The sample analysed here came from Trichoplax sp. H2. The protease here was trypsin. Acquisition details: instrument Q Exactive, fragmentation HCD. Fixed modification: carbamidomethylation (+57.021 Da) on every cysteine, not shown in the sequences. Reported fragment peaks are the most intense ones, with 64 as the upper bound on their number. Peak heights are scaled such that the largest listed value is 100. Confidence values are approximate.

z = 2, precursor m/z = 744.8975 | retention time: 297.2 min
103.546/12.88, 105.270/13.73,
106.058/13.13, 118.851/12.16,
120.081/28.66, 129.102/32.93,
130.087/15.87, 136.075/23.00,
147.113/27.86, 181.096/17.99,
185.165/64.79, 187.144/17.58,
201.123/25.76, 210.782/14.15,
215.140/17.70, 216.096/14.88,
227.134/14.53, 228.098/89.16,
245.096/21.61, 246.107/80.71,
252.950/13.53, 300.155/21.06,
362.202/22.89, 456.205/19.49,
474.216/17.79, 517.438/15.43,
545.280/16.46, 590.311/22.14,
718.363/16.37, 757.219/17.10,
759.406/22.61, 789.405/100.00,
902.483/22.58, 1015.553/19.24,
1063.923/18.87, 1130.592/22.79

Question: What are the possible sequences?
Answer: SSALDLLAQLDTNK (high, 99%)

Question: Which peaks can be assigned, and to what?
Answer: y1 at 147.113, y3 at 362.202, y5 at 590.311, y6 at 718.363, y7 at 789.405, y8 at 902.483, y9 at 1015.553, y10 at 1130.592, b3 at 246.107, b5 at 474.216, y1-18 at 129.102, y1-17 at 130.087, b3-18 at 228.098, b5-18 at 456.205, internal-TN at 216.096, internal-ALD at 300.155

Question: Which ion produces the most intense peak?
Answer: Identity of m/z 789.405: y7 - the last 7 residues (AQLDTNK), charge 1+.